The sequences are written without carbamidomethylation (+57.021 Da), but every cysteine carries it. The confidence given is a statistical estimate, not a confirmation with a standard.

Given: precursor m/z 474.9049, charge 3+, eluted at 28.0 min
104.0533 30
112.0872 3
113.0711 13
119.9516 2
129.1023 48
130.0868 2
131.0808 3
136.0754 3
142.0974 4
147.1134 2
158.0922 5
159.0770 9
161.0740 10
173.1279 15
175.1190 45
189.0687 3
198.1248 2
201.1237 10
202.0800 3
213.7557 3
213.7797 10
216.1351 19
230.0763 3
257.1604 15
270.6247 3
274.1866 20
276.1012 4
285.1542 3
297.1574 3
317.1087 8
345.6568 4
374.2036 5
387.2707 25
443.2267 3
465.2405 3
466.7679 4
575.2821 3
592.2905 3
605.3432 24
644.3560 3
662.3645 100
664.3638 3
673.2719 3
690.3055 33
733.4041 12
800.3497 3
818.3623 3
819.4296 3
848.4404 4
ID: SKSASNDAGMSIVR - very strong
Modified residues: none
Molecular formula: C56H99N19O22S
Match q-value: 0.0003
Observed mass: 1421.693 Da
Order taken from the database: S1-K2, S3-A4, S5-N6, M10-S11
Identified fragments:
m/z 104.0533: imm. M
m/z 112.0872: imm. R-NH3
m/z 131.0808: int. SA-CO
m/z 158.0922: y1-NH3
m/z 159.0770: int. SA
m/z 161.0740: int. GM-CO
m/z 173.1279: int. SI-CO
m/z 175.1190: y1
m/z 189.0687: int. GM
m/z 198.1248: b2-H2O
m/z 201.1237: int. SI
m/z 216.1351: b2
m/z 230.0763: int. ND
m/z 257.1604: y2-NH3
m/z 274.1866: y2
m/z 276.1012: int. GMS
m/z 285.1542: b3-H2O
m/z 317.1087: int. SND
m/z 345.6568: b7^2
m/z 374.2036: b4
m/z 387.2707: y3
m/z 443.2267: b5-H2O
m/z 575.2821: b6
m/z 605.3432: y5
m/z 644.3560: y6-H2O
m/z 662.3645: y6
m/z 673.2719: b7-NH3
m/z 690.3055: b7
m/z 733.4041: y7
m/z 800.3497: b9-H2O
m/z 818.3623: b9

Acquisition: Organism of origin: Dreissena polymorpha. Proteins were cut into peptides with trypsin. Data were collected on Q Exactive HF.